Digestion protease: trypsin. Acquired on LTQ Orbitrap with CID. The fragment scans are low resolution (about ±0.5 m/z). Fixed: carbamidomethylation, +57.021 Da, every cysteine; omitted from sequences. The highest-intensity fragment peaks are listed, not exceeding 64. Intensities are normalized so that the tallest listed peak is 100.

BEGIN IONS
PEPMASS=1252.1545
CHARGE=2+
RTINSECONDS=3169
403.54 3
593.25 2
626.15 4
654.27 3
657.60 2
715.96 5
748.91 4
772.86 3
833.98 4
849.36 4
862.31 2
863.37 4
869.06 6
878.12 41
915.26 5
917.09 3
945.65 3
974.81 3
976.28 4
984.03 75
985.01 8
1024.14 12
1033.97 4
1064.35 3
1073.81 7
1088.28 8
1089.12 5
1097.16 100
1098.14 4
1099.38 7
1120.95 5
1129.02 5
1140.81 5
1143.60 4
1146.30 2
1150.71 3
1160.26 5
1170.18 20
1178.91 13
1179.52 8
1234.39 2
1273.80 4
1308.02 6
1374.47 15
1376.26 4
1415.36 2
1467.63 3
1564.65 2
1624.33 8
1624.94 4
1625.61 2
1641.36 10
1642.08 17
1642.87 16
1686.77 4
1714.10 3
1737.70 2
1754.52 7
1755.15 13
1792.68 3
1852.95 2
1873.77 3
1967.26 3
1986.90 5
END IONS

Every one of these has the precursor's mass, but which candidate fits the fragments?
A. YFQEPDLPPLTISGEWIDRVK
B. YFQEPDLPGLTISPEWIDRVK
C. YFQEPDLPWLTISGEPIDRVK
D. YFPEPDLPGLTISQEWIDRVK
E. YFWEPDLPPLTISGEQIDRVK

The answer is D, YFPEPDLPGLTISQEWIDRVK. Looking at matched b and y ions, we get 8 for A, 9 for B, 6 for C, 18 for D and 6 for E.

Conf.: very strong, 99%
Fragment matches: y13++ at 772.86; b7 at 862.31; y15++ at 878.12; y7 at 945.65; y17++ at 984.03; y8 at 1073.81; y19-H2O++ at 1088.28; y19++ at 1097.16; y9-NH3 at 1143.60; b20++ at 1179.52; y10 at 1273.80; y11 at 1374.47; y14-NH3 at 1624.94; y14 at 1642.08; y15 at 1755.15; y16-NH3 at 1852.95; b16 at 1873.77; y17 at 1967.26; b17 at 1986.90